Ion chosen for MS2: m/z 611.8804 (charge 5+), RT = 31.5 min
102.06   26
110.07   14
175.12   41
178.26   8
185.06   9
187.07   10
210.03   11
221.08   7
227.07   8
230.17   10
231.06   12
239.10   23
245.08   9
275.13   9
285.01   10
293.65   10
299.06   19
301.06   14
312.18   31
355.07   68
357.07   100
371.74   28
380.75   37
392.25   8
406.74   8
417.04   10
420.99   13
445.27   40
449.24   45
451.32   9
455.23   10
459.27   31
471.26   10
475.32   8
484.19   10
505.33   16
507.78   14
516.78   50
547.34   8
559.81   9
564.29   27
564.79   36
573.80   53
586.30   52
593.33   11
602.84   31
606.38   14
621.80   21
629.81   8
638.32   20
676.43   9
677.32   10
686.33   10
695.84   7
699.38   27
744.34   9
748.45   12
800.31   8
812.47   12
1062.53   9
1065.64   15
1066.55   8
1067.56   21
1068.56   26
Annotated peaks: 586.30 = y4, 449.24 = y3, 175.12 = y1, 564.79 = y9(2+) isotope, 312.18 = y2, 699.38 = y5, 564.29 = y9(2+), 102.06 = immonium E, 621.80 = y10(2+), 505.33 = b2, 110.07 = immonium H, 606.38 = b3, 812.47 = y6, 293.65 = y4(2+), 686.33 = y11(2+), 677.32 = y11-18(2+), 471.26 = y7(2+), 392.25 = b1, 406.74 = y6(2+)
Candidate sequences:
  (tmtpro)-SLTM(ox)VEDNEDDDEDGEELLHHHR 90%
PTMs: a TMTpro tag on the N-terminus and oxidation on M4; Formula: C118[13C]7H192N34[15N]2O51S; Share of listed intensity explained: 33%; Cleavages seen: 13 of 22; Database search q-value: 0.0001; Measured neutral mass: 3054.366 Da; Stretches of unproven order: M4-D12, G15-E16

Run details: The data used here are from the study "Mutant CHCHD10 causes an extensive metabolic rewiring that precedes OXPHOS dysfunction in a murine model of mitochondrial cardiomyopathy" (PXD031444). Origin (species): Mus musculus. Recorded for this sample: material: heart. Proteins were subjected to digestion with trypsin. Measured on Orbitrap Fusion Lumos (HCD).